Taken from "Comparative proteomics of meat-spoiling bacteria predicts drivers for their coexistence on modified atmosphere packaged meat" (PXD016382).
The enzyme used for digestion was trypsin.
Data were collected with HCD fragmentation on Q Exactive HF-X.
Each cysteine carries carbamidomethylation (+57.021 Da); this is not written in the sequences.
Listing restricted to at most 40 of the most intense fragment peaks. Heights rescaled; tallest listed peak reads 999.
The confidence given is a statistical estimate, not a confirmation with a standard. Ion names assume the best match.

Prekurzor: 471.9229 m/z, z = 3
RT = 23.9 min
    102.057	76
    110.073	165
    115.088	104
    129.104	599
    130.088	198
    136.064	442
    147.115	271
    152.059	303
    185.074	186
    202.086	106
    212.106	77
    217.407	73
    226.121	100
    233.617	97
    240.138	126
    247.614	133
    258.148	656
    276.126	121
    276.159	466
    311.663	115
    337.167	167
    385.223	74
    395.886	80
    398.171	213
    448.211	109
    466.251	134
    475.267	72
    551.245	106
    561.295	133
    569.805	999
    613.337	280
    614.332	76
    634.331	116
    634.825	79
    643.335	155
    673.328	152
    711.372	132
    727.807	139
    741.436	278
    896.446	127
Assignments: 569.805: b10++ | 258.148: y2-H2O+ | 129.104: y1-H2O+ | 276.159: y2+ | 613.337: b5+ | 741.436: b6+ | 147.115: y1+ | 398.171: internal-PQGD | 130.088: y1-NH3+ | 337.167: y6++ | 673.328: y6+ | 466.251: precursor-NH3+++ | 561.295: b10-NH3++ | 634.331: b11++ | 448.211: y4+ | 226.121: internal-PQ | 395.886: y10+++ | 102.057: E immonium | 385.223: b3+ | 475.267: b8-NH3++
First choice: LDRLDKPQGDEK [firm]
Chemical formula: C59H100N18O22 | Precursor error: +14.8 ppm | Backbone bonds with an ion: 7 of 11 | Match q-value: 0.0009 | Organism: Brochothrix thermosphacta | Residues whose order the peaks leave open: L1-D2, L4-D5, P7-Q8, G9-D10